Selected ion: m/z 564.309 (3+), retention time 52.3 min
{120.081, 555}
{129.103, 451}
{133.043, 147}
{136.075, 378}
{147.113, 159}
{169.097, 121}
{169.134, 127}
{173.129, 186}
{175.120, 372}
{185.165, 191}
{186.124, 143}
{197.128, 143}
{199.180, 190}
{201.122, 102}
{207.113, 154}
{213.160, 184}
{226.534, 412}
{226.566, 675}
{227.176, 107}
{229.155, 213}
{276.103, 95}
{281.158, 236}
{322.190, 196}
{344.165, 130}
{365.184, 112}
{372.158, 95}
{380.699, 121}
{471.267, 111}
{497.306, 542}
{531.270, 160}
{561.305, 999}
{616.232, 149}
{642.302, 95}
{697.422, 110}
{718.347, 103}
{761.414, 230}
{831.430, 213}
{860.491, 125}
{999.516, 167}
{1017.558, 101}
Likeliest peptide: IKEIM(+15.99)EAVSIPVM(+15.99)AK (probable)
Formula: C74H131N17O23S2
Calculated mass: 1689.9045 Da
Bond coverage: 6 of 14
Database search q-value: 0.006
Source protein: Pyridoxal 5'-phosphate synthase subunit PdxS (pdxS, A0ABX5QT63)
Location: 66-80
Neutral mass: 1689.905 Da
Fragment ions:
{120.081, 555} "none"
{129.103, 451} "y1-H2O"
{133.043, 147} "none"
{136.075, 378} "none"
{147.113, 159} "y1"
{169.097, 121} "none"
{169.134, 127} "none"
{173.129, 186} "none"
{175.120, 372} "none"
{185.165, 191} "none"
{186.124, 143} "none"
{197.128, 143} "none"
{199.180, 190} "none"
{201.122, 102} "y2-NH3"
{207.113, 154} "none"
{213.160, 184} "none"
{226.534, 412} "none"
{226.566, 675} "none"
{227.176, 107} "none"
{229.155, 213} "none"
{276.103, 95} "none"
{281.158, 236} "y5^2+"
{322.190, 196} "none"
{344.165, 130} "internal PVM(+15.99)"
{365.184, 112} "y3"
{372.158, 95} "none"
{380.699, 121} "b6^2+"
{471.267, 111} "none"
{497.306, 542} "y5-CH4SO"
{531.270, 160} "none"
{561.305, 999} "y5"
{616.232, 149} "none"
{642.302, 95} "none"
{697.422, 110} "y7-CH4SO"
{718.347, 103} "none"
{761.414, 230} "y7"
{831.430, 213} "b7"
{860.491, 125} "y8"
{999.516, 167} "b9-H2O"
{1017.558, 101} "none"

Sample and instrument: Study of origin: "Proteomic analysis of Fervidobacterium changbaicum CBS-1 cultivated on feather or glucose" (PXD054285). Source species: Fervidobacterium changbaicum. Recorded for this sample: strain: CBS-1; genome: CP026721. The proteins were cleaved with trypsin. The measurements were made on Orbitrap Exploris 480.